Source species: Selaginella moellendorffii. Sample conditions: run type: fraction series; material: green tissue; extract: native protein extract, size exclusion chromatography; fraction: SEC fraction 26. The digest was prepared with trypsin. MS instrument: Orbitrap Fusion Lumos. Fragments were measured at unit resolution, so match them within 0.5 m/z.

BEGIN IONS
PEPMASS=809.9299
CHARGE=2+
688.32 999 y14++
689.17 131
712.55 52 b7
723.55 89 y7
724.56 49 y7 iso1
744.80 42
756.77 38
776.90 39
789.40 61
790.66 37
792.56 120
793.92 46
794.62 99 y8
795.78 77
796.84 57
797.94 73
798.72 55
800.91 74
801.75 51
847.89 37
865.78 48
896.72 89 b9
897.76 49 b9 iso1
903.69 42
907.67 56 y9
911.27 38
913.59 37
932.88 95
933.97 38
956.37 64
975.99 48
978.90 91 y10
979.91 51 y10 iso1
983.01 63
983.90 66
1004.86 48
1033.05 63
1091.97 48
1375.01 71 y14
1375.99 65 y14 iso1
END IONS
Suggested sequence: MLPGEIALASLDGFGK
Conf.: 99%
Elemental formula: C73H119N17O22S
Calculated mass: 1617.8436 Da
Neutral mass: 1617.845 Da